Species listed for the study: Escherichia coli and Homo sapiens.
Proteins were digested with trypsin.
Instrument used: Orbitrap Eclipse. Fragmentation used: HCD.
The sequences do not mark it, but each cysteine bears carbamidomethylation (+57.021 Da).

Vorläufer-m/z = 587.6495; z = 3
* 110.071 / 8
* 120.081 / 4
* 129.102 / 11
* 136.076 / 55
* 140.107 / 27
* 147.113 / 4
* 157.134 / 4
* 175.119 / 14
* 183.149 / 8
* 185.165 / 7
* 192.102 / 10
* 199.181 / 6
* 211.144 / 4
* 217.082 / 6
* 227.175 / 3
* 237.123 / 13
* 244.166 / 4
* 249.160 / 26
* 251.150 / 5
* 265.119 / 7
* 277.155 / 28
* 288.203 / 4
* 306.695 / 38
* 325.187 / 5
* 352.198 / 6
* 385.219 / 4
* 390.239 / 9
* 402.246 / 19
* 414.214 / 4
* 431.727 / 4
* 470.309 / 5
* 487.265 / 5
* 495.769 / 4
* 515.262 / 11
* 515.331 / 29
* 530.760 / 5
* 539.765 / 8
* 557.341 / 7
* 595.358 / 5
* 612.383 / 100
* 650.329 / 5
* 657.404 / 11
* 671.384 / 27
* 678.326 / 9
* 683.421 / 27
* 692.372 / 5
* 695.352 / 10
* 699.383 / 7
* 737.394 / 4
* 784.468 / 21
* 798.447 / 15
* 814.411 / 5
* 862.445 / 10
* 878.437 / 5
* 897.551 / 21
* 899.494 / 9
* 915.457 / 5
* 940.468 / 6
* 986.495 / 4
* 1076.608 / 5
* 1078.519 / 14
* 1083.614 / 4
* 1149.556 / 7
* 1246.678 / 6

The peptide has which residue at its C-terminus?
Arginine [R].

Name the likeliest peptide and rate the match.
YTLHYK(prop)TDAPLNIR
ID confidence: highly likely
Could also be: -

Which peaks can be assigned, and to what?
612.383  y5
136.076  Imm-Y
306.695  y5^2+
515.331  y4
683.421  y6
402.246  y3
798.447  y7
175.119  y1
1078.519  b8
237.123  a2
515.262  b4
862.445  b6
678.326  b5
899.494  y8
183.149  internal PL-CO
110.071  Imm-H
539.765  b8^2+
265.119  b2
1149.556  b9
217.082  internal TD
352.198  internal TLH
1246.678  y10
650.329  a5
487.265  a4
530.760  b8-H2O^2+
251.150  internal LH
325.187  internal PLN
595.358  y5-NH3
692.372  y11^2+
288.203  y2
385.219  y3-NH3
414.214  internal LHY
431.727  b6^2+
211.144  internal PL
1083.614  y9

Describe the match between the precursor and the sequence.
The m/z should be 587.6492 in theory, so the error is +0.5 ppm.

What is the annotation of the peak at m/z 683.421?
The signal at m/z 683.421 is annotated y6: the last 6 residues (APLNIR), charge 1+.